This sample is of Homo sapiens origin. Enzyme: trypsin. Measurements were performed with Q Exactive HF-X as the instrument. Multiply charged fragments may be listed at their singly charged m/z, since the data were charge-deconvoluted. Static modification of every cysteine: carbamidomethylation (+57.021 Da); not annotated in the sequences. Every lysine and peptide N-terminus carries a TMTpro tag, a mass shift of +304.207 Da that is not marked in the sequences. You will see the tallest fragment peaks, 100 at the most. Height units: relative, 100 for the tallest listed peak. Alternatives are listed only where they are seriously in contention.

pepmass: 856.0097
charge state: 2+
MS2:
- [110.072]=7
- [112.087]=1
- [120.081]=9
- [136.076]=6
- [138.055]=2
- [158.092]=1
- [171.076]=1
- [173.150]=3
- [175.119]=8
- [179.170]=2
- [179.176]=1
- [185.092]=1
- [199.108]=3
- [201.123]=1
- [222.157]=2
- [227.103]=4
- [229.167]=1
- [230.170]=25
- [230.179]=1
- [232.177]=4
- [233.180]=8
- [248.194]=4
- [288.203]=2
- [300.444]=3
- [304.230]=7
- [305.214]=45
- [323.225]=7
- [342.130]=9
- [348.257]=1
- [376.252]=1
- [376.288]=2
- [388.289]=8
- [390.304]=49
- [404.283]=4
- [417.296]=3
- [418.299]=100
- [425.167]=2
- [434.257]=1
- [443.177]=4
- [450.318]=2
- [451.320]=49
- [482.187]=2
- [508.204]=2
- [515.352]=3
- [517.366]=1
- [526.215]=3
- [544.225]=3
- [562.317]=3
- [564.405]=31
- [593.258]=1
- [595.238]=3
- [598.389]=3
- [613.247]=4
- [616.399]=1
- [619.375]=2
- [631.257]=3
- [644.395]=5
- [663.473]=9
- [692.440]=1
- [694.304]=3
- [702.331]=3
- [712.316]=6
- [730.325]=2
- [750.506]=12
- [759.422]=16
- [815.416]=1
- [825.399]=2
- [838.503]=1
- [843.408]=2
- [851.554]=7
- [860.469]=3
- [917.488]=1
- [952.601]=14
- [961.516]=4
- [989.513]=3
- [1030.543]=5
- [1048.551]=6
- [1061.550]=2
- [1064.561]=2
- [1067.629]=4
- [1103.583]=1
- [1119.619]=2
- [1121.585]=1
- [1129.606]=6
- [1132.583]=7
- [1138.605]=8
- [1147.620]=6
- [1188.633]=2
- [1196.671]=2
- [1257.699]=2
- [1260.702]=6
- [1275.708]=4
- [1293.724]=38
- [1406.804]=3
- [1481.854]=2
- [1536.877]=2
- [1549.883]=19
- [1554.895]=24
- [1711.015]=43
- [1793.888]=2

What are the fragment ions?
199.108 [int(PE-CO)], 227.103 [int(PE)], 305.214 [cleaved tag], 342.130 [int(PED)], 390.304 [a1], 418.299 [b1], 443.177 [int(PEDT)], 451.320 [y1], 515.352 [b2], 544.225 [int(PEDTT)], 564.405 [y2], 616.399 [a3], 631.257 [int(PEDTTS)], 644.395 [b3], 663.473 [y3], 750.506 [y4], 759.422 [b4], 851.554 [y5], 860.469 [b5], 952.601 [y6], 961.516 [b6], 1030.543 [b7-H2O], 1048.551 [b7], 1067.629 [y7], 1119.619 [a8], 1129.606 [b8-H2O], 1147.620 [b8], 1196.671 [y8], 1260.702 [b9], 1275.708 [y9-H2O], 1293.724 [y9], 1711.015 [p]

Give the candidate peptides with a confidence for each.
LPEDTTSVLK (confident, 99%)

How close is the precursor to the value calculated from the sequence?
We calculate m/z 856.0103, so the error is -0.7 ppm.

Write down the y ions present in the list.
y1, y2, y3, y4, y5, y6, y7, y8 and y9.